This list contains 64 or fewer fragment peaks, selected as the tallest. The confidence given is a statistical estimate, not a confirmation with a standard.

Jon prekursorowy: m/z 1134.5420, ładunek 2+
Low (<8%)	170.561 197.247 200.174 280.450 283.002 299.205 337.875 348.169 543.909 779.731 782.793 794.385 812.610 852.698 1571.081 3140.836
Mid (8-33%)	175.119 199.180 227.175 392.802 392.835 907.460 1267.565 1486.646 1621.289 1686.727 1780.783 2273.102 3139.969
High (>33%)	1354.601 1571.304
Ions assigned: 175.119 (y1 +R), 794.385 (y6), 907.460 (y7 +I), 1267.565 (y10 +MND), 1354.601 (y11 +S), 1686.727 (y14 +SNM), 227.175 (b2 +II), 199.180 (a2)
Likeliest peptide: IILNQSNMSMNDIQNTFER, highly likely, 90%
Modifications: none
Theoretical neutral mass: 2267.0675 Da
Error: +0.9 ppm
Share of listed intensity explained: 31%
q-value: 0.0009
Precursor neutral mass: 2267.069 Da

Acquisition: Derived from Schistosoma mansoni. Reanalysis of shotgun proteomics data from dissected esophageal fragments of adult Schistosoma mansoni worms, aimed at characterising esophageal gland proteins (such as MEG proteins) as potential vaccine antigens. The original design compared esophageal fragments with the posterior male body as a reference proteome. Recorded for this sample: material: esophageal fragment of adult worm; time: adult, 45 days after mouse infection. Enzymatic digestion was performed using trypsin. Spectra were acquired on Q Exactive HF.